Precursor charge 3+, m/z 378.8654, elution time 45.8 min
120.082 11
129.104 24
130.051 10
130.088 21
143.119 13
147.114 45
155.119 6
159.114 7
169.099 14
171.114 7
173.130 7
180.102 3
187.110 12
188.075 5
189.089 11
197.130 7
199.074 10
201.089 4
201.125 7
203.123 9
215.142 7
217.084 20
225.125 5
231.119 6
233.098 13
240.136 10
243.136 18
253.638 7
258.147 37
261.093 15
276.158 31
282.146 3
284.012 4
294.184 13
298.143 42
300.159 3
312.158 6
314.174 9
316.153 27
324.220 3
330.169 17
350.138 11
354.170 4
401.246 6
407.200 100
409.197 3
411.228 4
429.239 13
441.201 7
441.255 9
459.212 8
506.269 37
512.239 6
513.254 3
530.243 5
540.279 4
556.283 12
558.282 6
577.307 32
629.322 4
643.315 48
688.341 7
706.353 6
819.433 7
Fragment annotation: 147.114 = y1, 276.158 = y2, 407.200 = y3, 506.269 = y4, 253.638 = y4^2+, 577.307 = y5, 706.353 = y6, 819.433 = y7, 187.110 = b2, 316.153 = b3, 429.239 = b4, 558.282 = b5, 629.322 = b6, 129.104 = y1-H2O, 130.088 = y1-NH3, 258.147 = y2-H2O, 688.341 = y6-H2O, 169.099 = b2-H2O, 298.143 = b3-H2O, 411.228 = b4-H2O, 159.114 = a2, 401.246 = a4, 143.119 = int. AV-CO, 171.114 = int. AV, 189.089 = int. SE-CO, 199.074 = int. SE-H2O, 201.089 = int. EA, 203.123 = int. VM-CO, 215.142 = int. EL-CO, 217.084 = int. SE, 225.125 = int. EL-H2O, 231.119 = int. VM, 233.098 = int. ME-CO, 243.136 = int. EL, 261.093 = int. ME, 282.146 = int. EAV-H2O, 300.159 = int. EAV, 312.158 = int. SEL-H2O, 314.174 = int. LEA, 330.169 = int. SEL, 459.212 = int. SELE
Top hit: VSELEAVMEK
Match probability: 99%
Modified residues: none | Molecular formula: C48H83N11O18S | Calculated monoisotopic mass: 1133.5638 Da | Error: +9.3 ppm | Source protein: Epidermal growth factor receptor kinase substrate 8-like protein 1 (EPS8L1, Q8TE68) | Protein positions: 700-709

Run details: This sample is of Homo sapiens origin. The digestion used trypsin. Fragment ions were generated by HCD.